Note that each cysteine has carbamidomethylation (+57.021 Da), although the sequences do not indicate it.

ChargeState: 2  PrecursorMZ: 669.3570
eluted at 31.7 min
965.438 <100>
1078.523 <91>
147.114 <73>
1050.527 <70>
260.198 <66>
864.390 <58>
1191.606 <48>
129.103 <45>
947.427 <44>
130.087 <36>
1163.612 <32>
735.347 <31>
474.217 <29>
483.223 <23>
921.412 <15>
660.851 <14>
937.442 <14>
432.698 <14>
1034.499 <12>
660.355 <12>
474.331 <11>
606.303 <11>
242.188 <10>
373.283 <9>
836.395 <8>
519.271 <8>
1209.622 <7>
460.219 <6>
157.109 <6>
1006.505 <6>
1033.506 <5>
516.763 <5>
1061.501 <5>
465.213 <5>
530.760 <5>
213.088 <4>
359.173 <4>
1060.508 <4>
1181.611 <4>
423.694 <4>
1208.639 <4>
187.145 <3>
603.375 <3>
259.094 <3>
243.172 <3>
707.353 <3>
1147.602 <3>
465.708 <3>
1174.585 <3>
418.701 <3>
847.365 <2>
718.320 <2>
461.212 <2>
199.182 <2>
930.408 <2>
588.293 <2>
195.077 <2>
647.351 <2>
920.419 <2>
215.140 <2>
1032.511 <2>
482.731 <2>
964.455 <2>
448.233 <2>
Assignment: RFGSASEETILK
Certainty: confident
PTMs: none
Chemical formula: C58H96N16O20
Theoretical neutral mass: 1336.6987 Da
Precursor mass error: +0.6 ppm
Backbone bonds with an ion: 9 of 11
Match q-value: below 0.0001
Source protein: Protein enabled (LOC113505047, A0A7E5WRE6)
Precursor neutral mass: 1336.699 Da
Stretches of unproven order: F2-S4
Fragment assignments: 129.103 y1-H2O, 130.087 y1-NH3, 147.114 y1, 187.145 TI-CO internal, 215.140 TI internal, 242.188 y2-H2O, 243.172 y2-NH3, 259.094 EE internal, 260.198 y2, 359.173 b7-H2O²⁺, 373.283 y3, 423.694 b8-H2O²⁺, 432.698 b8²⁺, 448.233 b4, 474.217 b9-H2O²⁺, 474.331 y4, 483.223 b9²⁺, 519.271 b5, 530.760 b10-H2O²⁺, 588.293 b6-H2O, 603.375 y5, 606.303 b6, 660.355 p-H2O²⁺, 660.851 p-NH3²⁺, 707.353 a7, 718.320 b7-NH3, 735.347 b7, 836.395 a8, 847.365 b8-NH3, 864.390 b8, 937.442 a9, 947.427 b9-H2O, 965.438 b9, 1050.527 a10, 1060.508 b10-H2O, 1061.501 b10-NH3, 1078.523 b10, 1163.612 a11, 1174.585 b11-NH3, 1181.611 y11, 1191.606 b11

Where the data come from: Organism(s): Trichoplusia ni. The sample: strain: High Five cells; material: purified recombinant human UBR4/KCMF1/CALM1 complex with copurified insect proteins; extract: HisTrap affinity and size-exclusion purification. For digestion, trypsin was used. Spectra were recorded on Orbitrap Exploris 480 using HCD fragmentation.